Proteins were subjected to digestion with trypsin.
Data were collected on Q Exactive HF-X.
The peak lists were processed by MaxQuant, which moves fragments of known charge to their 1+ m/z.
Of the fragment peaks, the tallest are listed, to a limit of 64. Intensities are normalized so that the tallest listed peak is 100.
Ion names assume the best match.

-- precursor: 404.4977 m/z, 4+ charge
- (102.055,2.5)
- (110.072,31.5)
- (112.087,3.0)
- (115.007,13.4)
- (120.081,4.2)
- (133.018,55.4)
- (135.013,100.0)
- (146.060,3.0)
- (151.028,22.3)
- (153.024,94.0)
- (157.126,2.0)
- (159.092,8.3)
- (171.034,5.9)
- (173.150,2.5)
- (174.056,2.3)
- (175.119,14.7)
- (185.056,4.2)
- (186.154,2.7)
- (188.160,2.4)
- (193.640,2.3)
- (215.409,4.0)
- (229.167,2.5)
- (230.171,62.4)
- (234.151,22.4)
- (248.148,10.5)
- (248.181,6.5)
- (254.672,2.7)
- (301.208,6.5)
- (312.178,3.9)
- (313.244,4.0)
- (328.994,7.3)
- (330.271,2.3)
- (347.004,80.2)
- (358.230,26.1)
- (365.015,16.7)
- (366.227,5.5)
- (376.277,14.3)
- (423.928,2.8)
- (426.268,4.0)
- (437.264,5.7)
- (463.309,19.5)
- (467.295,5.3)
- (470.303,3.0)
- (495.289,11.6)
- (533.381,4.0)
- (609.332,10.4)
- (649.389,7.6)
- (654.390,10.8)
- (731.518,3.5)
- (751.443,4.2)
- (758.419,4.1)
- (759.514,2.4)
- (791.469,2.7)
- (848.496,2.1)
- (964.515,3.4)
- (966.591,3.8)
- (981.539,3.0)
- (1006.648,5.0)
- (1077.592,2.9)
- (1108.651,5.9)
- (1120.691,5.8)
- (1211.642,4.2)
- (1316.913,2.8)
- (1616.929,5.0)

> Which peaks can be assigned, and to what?
376.28 is y(1); 463.31 is y(2); 649.39 is y(3); 1006.65 is y(4); 1120.69 is y(5); 301.21 is b(1); 358.23 is b(2); 495.29 is b(3); 248.15 is b(3)(2+); 609.33 is b(4); 966.59 is b(5); 467.30 is a(3); 110.07 is imm H; 159.09 is imm W; 230.17 is cleaved tag

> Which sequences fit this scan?
(tmt)-AGHNK(tmt)WSK(tmt) - secure

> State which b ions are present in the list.
b1, b2, b3, b4 and b5.

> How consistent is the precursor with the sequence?
+0.4 ppm, based on a calculated m/z of 404.4975.